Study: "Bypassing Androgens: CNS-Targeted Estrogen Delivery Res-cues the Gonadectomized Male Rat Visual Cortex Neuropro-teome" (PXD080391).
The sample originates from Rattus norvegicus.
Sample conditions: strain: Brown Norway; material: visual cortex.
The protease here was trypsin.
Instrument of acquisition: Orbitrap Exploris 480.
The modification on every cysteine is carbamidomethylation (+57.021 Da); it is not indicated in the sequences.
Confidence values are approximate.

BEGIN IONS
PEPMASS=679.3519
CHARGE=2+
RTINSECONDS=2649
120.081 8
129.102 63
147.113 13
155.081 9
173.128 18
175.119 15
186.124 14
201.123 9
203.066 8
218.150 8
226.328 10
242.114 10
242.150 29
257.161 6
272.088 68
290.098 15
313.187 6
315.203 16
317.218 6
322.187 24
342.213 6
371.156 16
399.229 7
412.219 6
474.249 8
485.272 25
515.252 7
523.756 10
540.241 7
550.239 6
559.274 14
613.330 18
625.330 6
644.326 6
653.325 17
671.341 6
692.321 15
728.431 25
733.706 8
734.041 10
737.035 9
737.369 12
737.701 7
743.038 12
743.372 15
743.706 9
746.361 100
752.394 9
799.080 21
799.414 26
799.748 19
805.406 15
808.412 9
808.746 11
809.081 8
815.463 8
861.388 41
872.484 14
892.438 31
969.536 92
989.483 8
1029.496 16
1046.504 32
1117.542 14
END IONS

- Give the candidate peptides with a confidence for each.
  DSSVPGSPSNIVAK
Match confidence: 99%
Could also be: none close

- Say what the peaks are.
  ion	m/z
y1-H2O	129.10
y1	147.11
y2-NH3	201.12
b2	203.07
y2	218.15
internal-PGS	242.11
b3-H2O	272.09
b3	290.10
y3	317.22
b4-H2O	371.16
y8-H2O++	399.23
internal-PSNI	412.22
y10++	485.27
internal-PGSPSN	540.24
y13-NH3++	613.33
y7	728.43
y8	815.46
y9	872.48
y10	969.54
Likely also present: SIQHSISMPAMR, 2+, precursor 679.34. Ions: y1 175.12, y4 474.25, y6 692.32, y7 805.41, y8 892.44, y9 1029.50